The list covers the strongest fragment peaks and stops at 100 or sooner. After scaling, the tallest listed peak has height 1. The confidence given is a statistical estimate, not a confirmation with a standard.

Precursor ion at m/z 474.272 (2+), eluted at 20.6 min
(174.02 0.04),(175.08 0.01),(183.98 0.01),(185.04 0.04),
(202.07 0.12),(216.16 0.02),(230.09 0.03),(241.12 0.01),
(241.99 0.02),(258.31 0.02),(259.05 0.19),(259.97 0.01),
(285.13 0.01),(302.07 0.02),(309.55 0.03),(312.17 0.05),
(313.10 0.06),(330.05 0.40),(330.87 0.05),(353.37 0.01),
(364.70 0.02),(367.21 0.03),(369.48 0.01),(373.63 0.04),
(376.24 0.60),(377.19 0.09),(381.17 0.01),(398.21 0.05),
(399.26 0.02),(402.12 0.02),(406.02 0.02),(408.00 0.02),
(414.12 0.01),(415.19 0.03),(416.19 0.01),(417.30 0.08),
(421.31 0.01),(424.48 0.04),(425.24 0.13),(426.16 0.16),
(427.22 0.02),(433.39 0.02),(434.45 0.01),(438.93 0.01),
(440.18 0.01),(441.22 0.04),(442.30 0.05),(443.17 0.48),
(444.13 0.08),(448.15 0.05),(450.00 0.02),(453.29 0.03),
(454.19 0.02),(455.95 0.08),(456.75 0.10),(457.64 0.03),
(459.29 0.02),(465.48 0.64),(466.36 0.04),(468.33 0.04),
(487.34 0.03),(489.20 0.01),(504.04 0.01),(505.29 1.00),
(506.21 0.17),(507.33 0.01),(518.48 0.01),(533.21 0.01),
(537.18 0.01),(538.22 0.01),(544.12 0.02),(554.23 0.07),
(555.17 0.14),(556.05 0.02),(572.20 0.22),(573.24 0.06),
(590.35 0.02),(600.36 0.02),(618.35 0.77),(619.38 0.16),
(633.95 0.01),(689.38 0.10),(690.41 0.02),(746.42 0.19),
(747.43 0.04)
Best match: NSGALEK(tmt) - almost certain
Calculated mass: 946.5287 Da
Intensity explained: 83%
Cleavages seen: 5 of 6
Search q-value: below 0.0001
Stretches of unproven order: N1-S2
Assignments: 505.29 y2, 618.35 y3, 465.48 p-H2O^2, 376.24 y1, 443.17 b5, 330.05 b4, 572.20 b6, 259.05 b3, 746.42 y5, 506.21 y2 13C, 426.16 b5-NH3, 619.38 y3 13C, 555.17 b6-NH3, 425.24 b5-H2O, 202.07 b2, 689.38 y4, 377.19 y1 13C, 444.13 b5 13C, 554.23 b6-H2O, 573.24 b6 13C, 313.10 b4-NH3, 312.17 b4-H2O, 747.43 y5 13C, 174.02 a2, 185.04 b2-NH3, 415.19 a5, 487.34 y2-H2O, 427.22 b5-NH3 13C, 556.05 b6-NH3 13C, 302.07 a4, 690.41 y4 13C

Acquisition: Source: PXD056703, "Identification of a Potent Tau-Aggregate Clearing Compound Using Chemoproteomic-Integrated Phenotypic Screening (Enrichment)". Sample origin: Homo sapiens. Sample conditions: strain: SH-SY5Y; material: cell lysate; extract: streptavidin enrichment of probe-labelled proteins. enzyme=trypsin. Instrument: Orbitrap Fusion Lumos, CID. Fragment tolerance: 0.5 m/z.